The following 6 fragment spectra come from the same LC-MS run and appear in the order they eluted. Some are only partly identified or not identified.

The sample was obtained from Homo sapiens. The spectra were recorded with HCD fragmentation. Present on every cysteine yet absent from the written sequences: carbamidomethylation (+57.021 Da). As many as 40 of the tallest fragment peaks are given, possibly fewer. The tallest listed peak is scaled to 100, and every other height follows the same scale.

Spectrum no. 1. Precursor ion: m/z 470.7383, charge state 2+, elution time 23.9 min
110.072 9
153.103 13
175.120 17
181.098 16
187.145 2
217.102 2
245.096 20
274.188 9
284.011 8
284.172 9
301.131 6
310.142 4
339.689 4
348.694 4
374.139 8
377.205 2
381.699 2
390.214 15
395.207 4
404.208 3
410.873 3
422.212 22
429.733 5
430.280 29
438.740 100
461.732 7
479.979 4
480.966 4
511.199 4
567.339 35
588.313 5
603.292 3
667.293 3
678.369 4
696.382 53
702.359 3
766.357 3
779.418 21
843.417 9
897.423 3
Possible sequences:
* PM[+15.9949]EHGVVR - 99%
Formula: C39H65N13O12S
Interpreted peaks: 438.740: prec-CH4SO++ | 696.382: y6 | 567.339: y5 | 430.280: y4 | 422.212: y7++ | 779.418: y7-CH4SO | 245.096: b2 | 175.120: y1 | 181.098: b2-CH4SO | 390.214: y7-CH4SO++ | 843.417: y7 | 110.072: H immonium | 274.188: y2 | 284.172: y5++ | 374.139: b3 | 461.732: prec-H2O++ | 339.689: y6-H2O++ | 310.142: b3-CH4SO | 511.199: b4 | 678.369: y6-H2O | 348.694: y6++ | 667.293: b6 | 766.357: b7 | 702.359: b7-CH4SO | 603.292: b6-CH4SO | 217.102: a2

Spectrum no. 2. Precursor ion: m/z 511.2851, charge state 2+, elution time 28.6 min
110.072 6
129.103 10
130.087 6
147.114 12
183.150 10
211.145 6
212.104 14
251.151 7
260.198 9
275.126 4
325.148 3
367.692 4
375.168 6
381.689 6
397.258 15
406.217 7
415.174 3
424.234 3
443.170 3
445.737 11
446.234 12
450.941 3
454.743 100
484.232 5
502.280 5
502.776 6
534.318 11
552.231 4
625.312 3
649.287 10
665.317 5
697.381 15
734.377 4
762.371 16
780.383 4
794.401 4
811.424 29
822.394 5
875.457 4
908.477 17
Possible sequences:
* LPNYHHLK - 99%
Formula: C48H72N14O11
Interpreted peaks: 454.743: y7++ | 811.424: y6 | 908.477: y7 | 762.371: b6 | 397.258: y3 | 697.381: y5 | 212.104: internal PN | 147.114: y1 | 446.234: y7-NH3++ | 534.318: y4 | 183.150: a2 | 649.287: internal PNYHH | 129.103: y1-H2O | 260.198: y2 | 406.217: y6++ | 251.151: internal HL | 375.168: internal PNY | 110.072: H immonium | 130.087: y1-NH3 | 381.689: b6++ | 502.776: prec-NH3++ | 211.145: b2 | 502.280: prec-H2O++ | 552.231: internal NYHH | 275.126: internal HH | 734.377: a6 | 875.457: b7 | 794.401: y6-NH3 | 625.312: b5 | 415.174: internal NYH

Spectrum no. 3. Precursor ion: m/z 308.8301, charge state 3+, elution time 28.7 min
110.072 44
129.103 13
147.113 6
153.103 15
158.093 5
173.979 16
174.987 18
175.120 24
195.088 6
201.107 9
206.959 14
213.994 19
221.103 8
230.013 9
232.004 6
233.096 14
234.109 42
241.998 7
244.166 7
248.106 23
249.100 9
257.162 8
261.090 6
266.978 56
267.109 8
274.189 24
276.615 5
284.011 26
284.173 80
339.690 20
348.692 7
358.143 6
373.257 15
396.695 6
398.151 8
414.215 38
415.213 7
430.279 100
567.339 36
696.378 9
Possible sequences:
* PMEHGVVR - 99%
Formula: C39H65N13O11S
Interpreted peaks: 430.279: y4 | 284.173: y5++ | 110.072: H immonium | 414.215: y7++ | 567.339: y5 | 175.120: y1 | 274.189: y2 | 248.106: b4++ | 339.690: y6-H2O++ | 373.257: y3 | 233.096: internal ME-CO | 696.378: y6 | 201.107: a2 | 249.100: internal EH-H2O | 257.162: y2-NH3 | 398.151: internal MEH | 267.109: internal EH | 348.692: y6++ | 261.090: internal ME | 358.143: b3 | 195.088: internal HG | 276.615: b5++ | 158.093: y1-NH3

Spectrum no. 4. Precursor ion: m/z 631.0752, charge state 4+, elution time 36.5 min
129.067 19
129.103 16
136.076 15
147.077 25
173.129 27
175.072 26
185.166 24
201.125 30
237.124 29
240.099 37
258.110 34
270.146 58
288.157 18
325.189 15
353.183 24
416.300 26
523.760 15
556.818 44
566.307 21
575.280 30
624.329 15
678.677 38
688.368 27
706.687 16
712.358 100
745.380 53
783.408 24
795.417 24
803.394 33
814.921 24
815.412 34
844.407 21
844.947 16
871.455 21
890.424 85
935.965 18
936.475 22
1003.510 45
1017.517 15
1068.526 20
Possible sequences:
* SSLVTYELHSRPEQDKFSQAAK - 90%
Formula: C110H173N31O37
Interpreted peaks: 712.358: y18+++ | 270.146: b3-H2O | 745.380: y19+++ | 678.677: y17+++ | 201.125: y2-NH3 | 175.072: b2 | 147.077: a2 | 814.921: y14++ | 871.455: y15++ | 288.157: b3 | 935.965: b16++ | 129.103: y1-H2O | 1017.517: y17++ | 624.329: y16+++ | 136.076: Y immonium

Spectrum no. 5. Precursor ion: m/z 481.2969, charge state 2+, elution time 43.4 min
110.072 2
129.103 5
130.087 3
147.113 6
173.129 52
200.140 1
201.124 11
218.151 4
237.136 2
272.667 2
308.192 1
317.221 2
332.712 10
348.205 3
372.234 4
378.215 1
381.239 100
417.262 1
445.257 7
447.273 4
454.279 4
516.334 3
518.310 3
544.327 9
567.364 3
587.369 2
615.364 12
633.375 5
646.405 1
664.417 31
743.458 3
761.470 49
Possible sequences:
* SLPPLHVAK - 99%
Formula: C45H76N12O11
Interpreted peaks: 381.239: y7++ | 173.129: a2 | 761.470: y7 | 664.417: y6 | 615.364: internal PPLHVA | 201.124: b2 | 332.712: y6++ | 544.327: internal PPLHV | 445.257: internal PPLH | 147.113: y1 | 129.103: y1-H2O | 454.279: y4 | 218.151: y2 | 447.273: internal PLHV | 567.364: y5 | 518.310: internal PLHVA | 130.087: y1-NH3 | 348.205: internal PLH | 317.221: y3 | 110.072: H immonium | 237.136: internal HV | 200.140: y2-H2O

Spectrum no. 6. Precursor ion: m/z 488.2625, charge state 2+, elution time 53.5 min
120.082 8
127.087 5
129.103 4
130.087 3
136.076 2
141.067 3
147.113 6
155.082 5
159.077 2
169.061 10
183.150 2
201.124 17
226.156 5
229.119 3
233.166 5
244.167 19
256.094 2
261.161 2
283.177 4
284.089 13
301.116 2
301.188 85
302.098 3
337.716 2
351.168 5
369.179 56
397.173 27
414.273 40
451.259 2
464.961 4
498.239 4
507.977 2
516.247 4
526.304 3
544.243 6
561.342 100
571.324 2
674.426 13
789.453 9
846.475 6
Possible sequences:
* EGDIFIGPK - 50%
* EGDLFIGPK - 50%
Mass alone cannot separate the I and L versions.
Interpreted peaks, assuming the first: 561.342: y5 | 301.188: y3 | 414.273: y4 | 397.173: b4-H2O | 244.167: y2 | 201.124: internal DI-CO | 674.426: y6 | 284.089: b3-H2O | 169.061: b2-H2O | 789.453: y7 | 120.082: F immonium | 544.243: b5-H2O | 846.475: y8 | 147.113: y1 | 233.166: internal IF-CO | 155.082: internal GP | 127.087: internal GP-CO | 226.156: y2-H2O | 129.103: y1-H2O | 283.177: y3-H2O | 229.119: internal DI | 302.098: b3 | 130.087: y1-NH3 | 261.161: internal IF | 337.716: y6++ | 159.077: a2